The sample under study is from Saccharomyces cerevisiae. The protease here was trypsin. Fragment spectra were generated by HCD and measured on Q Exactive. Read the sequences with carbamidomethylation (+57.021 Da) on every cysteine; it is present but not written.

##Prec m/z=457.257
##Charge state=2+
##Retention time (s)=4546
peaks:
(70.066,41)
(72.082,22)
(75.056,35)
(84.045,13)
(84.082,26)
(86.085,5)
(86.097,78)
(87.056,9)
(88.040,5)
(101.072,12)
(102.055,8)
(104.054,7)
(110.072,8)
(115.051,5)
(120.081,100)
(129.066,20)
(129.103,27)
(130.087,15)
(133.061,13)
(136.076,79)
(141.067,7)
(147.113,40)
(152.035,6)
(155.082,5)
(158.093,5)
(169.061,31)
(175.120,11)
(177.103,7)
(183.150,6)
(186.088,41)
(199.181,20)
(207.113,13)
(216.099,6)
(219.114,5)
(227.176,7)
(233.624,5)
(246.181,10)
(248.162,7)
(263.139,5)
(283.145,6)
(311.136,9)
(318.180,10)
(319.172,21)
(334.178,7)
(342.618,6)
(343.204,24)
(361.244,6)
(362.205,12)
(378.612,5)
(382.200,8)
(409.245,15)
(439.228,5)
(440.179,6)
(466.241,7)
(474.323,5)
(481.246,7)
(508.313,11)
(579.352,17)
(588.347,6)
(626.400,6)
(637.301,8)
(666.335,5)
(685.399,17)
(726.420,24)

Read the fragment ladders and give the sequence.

Precursor at m/z 457.257 and 2+, hence neutral mass 912.499 Da.

y ladder, read from the C-terminal end, beginning with water plus a proton (19.018):
y1 147.113: +128.095 = K
y2 248.162: +101.049 = T
y3 361.244: +113.082 = L/I
y4 474.323: +113.079 = L/I
How far from the last y ion to MH+? 439.18 = a gap, not read here

b ions, from the N-terminus, starting at a proton (1.007):
b ion 311.136: +310.129 = a gap, perhaps F + Y
b ion 440.179: +129.043 = E

That gives [310.129]ELLTK; these steps do not settle the rest. Each L may be isoleucine.

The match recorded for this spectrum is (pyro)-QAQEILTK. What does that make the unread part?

(pyro)-QAQ accounts for the 310.129 gap (calc. 310.128).
The whole peptide comes to 912.492 Da, against 912.499 measured.

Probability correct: 90%
Identified fragments: 84.045: a1+ | 84.082: imm. K-NH3 | 86.097: imm. L/I | 101.072: imm. Q | 102.055: imm. E | 129.103: y1-H2O+ | 130.087: y1-NH3+ | 147.113: y1+ | 155.082: a2+ | 248.162: y2+ | 283.145: a3+ | 311.136: b3+ | 361.244: y3+ | 440.179: b4+ | 474.323: y4+